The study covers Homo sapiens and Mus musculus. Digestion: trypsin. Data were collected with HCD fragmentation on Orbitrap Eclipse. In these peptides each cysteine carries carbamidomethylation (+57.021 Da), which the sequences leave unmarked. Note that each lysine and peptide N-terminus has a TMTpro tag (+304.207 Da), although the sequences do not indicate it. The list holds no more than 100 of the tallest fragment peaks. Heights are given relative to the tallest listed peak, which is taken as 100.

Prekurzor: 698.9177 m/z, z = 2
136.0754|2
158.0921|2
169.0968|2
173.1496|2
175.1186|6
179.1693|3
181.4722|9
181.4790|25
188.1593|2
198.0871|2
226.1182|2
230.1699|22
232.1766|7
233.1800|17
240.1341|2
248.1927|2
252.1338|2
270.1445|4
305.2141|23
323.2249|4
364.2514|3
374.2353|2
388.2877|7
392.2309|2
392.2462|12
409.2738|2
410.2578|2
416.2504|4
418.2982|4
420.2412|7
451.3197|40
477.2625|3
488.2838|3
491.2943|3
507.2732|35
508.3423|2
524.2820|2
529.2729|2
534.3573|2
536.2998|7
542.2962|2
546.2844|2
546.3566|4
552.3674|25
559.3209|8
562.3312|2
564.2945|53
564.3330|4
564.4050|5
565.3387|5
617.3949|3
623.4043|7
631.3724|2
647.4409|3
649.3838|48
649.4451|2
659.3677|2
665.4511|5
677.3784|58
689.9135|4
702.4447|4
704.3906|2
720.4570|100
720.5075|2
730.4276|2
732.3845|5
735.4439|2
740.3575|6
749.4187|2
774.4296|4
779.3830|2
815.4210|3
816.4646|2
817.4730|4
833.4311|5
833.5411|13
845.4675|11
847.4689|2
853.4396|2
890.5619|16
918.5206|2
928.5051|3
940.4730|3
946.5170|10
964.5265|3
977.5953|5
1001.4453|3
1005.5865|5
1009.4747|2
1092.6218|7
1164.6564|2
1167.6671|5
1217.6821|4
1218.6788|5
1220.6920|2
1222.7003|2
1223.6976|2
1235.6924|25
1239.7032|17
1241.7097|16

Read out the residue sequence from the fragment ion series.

Neutral precursor mass: 1395.821 Da, from m/z 698.9177 at charge 2+.

Beginning at water plus a proton (19.018), read the y ions from the C-terminus:
y1 451.3197: +432.3019 = K(+304.21)
y2 564.4050: +113.0853 = L/I
y3 665.4511: +101.0461 = T
y5 833.5411: +168.0900 = a gap consistent with A + P
y7 977.5953: +144.0542 = a gap consistent with G + S
Interval from the last y ion to the full peptide (MH+): 419.23 = D with the terminal +304.21

b ladder from the N-terminus, baseline proton = 1.007:
b1 420.2412: +419.2339 = D with the terminal +304.21
b2 477.2625: +57.0213 = G
b3 564.2945: +87.0320 = S
b5 732.3845: +168.0900 = a gap consistent with A + P
b6 833.4311: +101.0466 = T
b7 946.5170: +113.0859 = L/I
Spacing between the final b ion and MH+ minus water: 432.30 = K(+304.21)

Reading, N- to C-terminus: DGS(168.0900 Da)TLK (unresolved stretches are given as masses). Any L could be I.

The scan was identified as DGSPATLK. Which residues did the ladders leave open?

PA weighs 168.090, for the gap of 168.0900.
Its calculated mass is 1395.822 Da, and the precursor gives 1395.821.

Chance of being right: 0.95
Ion assignments:
451.3197: y1
564.4050: y2
665.4511: y3
833.5411: y5
977.5953: y7
420.2412: b1
477.2625: b2
564.2945: b3
732.3845: b5
833.4311: b6
946.5170: b7
647.4409: y3-H2O
546.2844: b3-H2O
815.4210: b6-H2O
928.5051: b7-H2O
392.2462: a1
536.2998: a3
704.3906: a5
918.5206: a7
689.9135: p-H2O²⁺
252.1338: int PAT-H2O
270.1445: int PAT
305.2141: cleaved tag